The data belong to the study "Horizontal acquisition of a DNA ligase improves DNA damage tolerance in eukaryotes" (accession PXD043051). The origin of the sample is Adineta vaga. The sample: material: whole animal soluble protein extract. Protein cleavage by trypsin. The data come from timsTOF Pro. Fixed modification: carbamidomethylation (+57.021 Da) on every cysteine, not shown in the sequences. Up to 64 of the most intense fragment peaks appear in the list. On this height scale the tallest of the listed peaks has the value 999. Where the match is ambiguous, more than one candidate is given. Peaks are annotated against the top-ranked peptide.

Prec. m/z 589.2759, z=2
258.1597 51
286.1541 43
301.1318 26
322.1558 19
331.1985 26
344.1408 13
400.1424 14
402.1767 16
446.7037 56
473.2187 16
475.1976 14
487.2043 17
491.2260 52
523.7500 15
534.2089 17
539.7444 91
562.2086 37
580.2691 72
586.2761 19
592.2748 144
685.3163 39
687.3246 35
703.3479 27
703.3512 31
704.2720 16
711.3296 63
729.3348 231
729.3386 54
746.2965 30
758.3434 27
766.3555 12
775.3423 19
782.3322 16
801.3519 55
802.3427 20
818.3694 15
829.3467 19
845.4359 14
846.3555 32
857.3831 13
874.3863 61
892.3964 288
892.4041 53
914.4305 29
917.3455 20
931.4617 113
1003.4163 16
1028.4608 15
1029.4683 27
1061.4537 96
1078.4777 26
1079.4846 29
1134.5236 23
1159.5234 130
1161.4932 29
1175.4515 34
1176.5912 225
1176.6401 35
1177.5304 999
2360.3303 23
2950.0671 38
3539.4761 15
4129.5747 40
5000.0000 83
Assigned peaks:
331.1985 y3
491.2260 y4
592.2748 y5
729.3348 y6
892.3964 y7
446.7037 y7++
1078.4777 y8
539.7444 y8++
286.1541 b2
586.2761 b4
687.3246 b5
473.2187 y4-H2O
711.3296 y6-H2O
874.3863 y7-H2O
1061.4537 y8-NH3
829.3467 b6-H2O
258.1597 a2
580.2691 precursor-H2O++
402.1767 internal YHT
562.2086 internal YHTC
1079.4846 y8 isotope
ID: VWYHTCPSK
Probability: 99%
Alternative assignments: none close
Precursor error: -1.2 ppm
Order not fixed by the main ion series: P7-K9